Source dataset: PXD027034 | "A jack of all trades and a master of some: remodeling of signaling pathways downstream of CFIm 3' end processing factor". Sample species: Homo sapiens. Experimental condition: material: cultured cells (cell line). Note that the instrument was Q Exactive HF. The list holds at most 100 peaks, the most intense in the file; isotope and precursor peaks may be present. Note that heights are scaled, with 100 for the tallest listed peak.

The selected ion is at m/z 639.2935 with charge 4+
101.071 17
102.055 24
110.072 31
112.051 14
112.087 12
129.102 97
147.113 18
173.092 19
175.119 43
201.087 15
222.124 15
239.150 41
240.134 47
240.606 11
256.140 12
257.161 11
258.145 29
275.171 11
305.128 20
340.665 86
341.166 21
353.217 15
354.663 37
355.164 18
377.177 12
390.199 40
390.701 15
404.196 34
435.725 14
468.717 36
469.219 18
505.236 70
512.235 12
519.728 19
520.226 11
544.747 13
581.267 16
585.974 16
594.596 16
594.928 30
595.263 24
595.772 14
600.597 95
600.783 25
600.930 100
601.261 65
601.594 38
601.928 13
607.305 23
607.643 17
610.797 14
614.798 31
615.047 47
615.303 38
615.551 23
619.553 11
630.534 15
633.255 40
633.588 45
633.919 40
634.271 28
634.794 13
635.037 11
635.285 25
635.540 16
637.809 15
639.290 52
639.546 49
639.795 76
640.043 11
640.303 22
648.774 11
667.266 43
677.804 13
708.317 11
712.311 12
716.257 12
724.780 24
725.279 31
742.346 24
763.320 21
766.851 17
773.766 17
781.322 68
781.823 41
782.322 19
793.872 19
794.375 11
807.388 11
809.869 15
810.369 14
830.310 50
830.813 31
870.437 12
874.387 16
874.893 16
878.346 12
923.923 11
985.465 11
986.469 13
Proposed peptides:
1. RRS[+79.9663]EVVESTTESQDKENSHQK (confident)
Mods: phosphorylation on S3
Theoretical neutral mass: 2553.1457 Da
Precursor mass error: -0.3 ppm
Intensity explained: 41%
Backbone bonds with an ion: 12 of 20
Protein match: Telomere-associated protein RIF1 (RIF1, Q5UIP0)
Position in protein: 1420-1440
Protein's organism: Homo sapiens
Precursor neutral mass: 2553.145 Da
Peak annotations:
101.071 immonium Q
102.055 immonium E
110.072 immonium H
112.087 immonium R-NH3
129.102 y1-H2O
147.113 y1
240.606 b3++
256.140 b4-H3PO4++
257.161 y2-H2O
258.145 y2-NH3
275.171 y2
305.128 b4++
354.663 b5++
355.164 b5++ isotope
404.196 b6++
435.725 y7++
468.717 b7++
469.219 b7++ isotope
512.235 b8++
600.783 y10++
614.798 precursor-H3PO4++++
615.047 precursor-H3PO4++++ isotope
615.303 precursor-H3PO4++++ 2nd isotope
615.551 precursor-H3PO4++++ 3rd isotope
634.794 precursor-H2O++++
635.037 precursor-NH3++++
635.285 precursor-NH3++++ isotope
635.540 precursor-NH3++++ 2nd isotope
639.290 precursor++++
639.546 precursor++++ isotope
639.795 precursor++++ 2nd isotope
640.043 precursor++++ 3rd isotope
677.804 b11++
708.317 b5
712.311 b12-H2O++
742.346 y6
793.872 b14-H3PO4++
794.375 b14-H3PO4++ isotope
807.388 b6
809.869 y14++
810.369 y14++ isotope
870.437 y7
874.387 y15++
874.893 y15++ isotope
923.923 y16++
985.465 y8
986.469 y8 isotope